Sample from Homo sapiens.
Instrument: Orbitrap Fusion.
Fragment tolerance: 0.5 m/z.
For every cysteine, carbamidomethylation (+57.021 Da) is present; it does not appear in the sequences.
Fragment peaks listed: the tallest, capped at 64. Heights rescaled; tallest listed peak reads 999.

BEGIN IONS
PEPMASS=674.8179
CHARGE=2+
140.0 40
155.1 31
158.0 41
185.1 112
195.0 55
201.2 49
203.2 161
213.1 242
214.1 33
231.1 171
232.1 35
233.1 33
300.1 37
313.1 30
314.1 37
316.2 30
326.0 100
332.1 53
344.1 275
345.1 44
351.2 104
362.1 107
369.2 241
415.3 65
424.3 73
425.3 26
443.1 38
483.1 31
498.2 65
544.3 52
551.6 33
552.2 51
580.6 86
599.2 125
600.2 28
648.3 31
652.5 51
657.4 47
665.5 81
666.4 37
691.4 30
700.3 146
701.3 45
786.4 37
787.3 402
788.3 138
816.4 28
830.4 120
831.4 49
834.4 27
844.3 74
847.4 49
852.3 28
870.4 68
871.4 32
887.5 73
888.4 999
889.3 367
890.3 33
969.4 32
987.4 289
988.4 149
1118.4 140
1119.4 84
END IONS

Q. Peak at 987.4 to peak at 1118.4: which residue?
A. Observed difference: 131.0. Matching residue: methionine (M). Residue mass: 131.0.

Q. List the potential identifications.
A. ETMVTSTTEPSR[Label:13C(6)15N(4)]
Est. probability: 0.99

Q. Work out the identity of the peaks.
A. 888.4 y8, 787.3 y7, 889.3 y8 isotope, 987.4 y9, 344.1 b3-H2O, 213.1 b2-H2O, 369.2 y3, 231.1 b2, 203.2 a2, 988.4 y9 isotope, 700.3 y6, 1118.4 y10, 788.3 y7 isotope, 599.2 y5, 185.1 y1, 362.1 b3, 351.2 y3-H2O or y6^2, 1119.4 y10 isotope, 870.4 y8-H2O, 498.2 y4, 544.3 b5-H2O, 701.3 y6 isotope, 443.1 b4-H2O, 969.4 y9-H2O, 600.2 y5 isotope

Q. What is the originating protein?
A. Glucosidase 2 subunit beta (PRKCSH, P14314), residues 488 to 499.